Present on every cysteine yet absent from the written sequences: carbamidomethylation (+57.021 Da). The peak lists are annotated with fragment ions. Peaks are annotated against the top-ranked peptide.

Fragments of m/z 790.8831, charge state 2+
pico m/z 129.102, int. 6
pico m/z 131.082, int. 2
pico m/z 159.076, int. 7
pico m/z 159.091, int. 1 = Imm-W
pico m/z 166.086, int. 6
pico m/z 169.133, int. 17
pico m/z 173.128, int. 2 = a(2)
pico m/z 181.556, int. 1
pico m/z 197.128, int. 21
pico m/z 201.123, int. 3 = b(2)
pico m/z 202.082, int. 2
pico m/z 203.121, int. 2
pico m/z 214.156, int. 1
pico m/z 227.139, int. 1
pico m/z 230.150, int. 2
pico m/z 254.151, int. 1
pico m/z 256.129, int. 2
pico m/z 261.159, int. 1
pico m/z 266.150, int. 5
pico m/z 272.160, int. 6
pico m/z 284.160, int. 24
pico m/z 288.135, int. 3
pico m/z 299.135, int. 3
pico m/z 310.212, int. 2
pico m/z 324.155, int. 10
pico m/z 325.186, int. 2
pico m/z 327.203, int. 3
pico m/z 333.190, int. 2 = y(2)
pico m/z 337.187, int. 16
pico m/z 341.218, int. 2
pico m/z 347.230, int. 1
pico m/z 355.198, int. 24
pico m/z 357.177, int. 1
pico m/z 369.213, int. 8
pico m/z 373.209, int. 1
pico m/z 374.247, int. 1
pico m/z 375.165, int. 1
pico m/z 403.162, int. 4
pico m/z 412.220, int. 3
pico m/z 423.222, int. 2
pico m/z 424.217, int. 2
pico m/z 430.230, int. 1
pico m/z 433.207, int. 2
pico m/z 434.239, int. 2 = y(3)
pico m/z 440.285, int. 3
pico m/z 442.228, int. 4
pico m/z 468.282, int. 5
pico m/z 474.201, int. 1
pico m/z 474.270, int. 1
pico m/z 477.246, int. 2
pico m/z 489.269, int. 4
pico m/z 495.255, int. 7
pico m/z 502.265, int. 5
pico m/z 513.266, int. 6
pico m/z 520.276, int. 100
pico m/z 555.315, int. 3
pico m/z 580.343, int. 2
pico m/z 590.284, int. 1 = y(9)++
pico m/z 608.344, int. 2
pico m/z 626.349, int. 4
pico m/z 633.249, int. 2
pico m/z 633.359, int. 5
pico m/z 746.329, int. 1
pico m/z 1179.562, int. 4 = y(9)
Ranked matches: {"LSNSPNYEEITKW": 0.90}
Intensity explained: 4%; Bonds covered: 4 of 12; Source protein: Tuftelin-interacting protein 11 (TFIP11, Q9UBB9); Residues: 670-682; Organism: Homo sapiens; Neutral mass: 1579.752 Da; Stretches of unproven order: L1-S2, N3-S4, P5-I10, K12-W13

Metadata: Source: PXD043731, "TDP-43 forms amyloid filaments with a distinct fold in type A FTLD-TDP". organism=Homo sapiens. Protein cleavage by chymotrypsin. Spectra from Orbitrap Eclipse, fragmentation method HCD.